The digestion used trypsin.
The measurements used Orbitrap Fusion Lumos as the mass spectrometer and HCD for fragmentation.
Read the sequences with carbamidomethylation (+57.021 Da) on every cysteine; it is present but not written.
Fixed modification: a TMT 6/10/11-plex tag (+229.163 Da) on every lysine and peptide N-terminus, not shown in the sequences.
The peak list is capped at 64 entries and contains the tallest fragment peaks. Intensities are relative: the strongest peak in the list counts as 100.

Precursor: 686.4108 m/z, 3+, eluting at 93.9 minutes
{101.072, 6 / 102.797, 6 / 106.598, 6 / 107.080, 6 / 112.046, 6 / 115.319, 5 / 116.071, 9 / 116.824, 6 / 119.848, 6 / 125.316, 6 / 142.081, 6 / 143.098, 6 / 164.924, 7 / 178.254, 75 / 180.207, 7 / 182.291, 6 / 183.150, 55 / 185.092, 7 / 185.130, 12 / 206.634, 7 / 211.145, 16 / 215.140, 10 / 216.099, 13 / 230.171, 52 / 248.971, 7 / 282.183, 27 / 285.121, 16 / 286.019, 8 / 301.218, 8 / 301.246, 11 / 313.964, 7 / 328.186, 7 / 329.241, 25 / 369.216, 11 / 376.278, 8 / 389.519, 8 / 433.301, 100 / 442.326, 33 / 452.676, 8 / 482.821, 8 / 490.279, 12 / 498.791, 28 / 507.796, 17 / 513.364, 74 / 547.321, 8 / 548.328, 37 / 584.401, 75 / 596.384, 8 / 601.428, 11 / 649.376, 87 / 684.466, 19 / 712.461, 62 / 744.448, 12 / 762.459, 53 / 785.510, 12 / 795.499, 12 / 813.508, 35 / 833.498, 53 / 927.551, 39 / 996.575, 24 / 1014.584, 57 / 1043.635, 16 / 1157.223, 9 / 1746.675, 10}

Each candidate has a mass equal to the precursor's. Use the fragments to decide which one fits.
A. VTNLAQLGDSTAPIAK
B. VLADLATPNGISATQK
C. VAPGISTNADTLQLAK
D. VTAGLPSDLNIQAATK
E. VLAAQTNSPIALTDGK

Best fit: E

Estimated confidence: very high, 99%
Matched peaks:
433.301	y2
649.376	y4
584.401	b4
513.364	b3
712.461	b5
1014.584	b8
183.150	internal PI-CO
762.459	y5
833.498	y6
230.171	whole tag
927.551	b7
548.328	y3
813.508	b6
442.326	b2
282.183	internal PIA
329.241	b1
996.575	b8-H2O
684.466	a5
211.145	internal PI
1043.635	y8
216.099	internal TN
795.499	b6-H2O
744.448	y5-H2O
185.130	internal LA
785.510	a6
301.246	a1
369.216	internal SPIA
215.140	internal LT
376.278	y1
185.092	internal SP
101.072	Imm-Q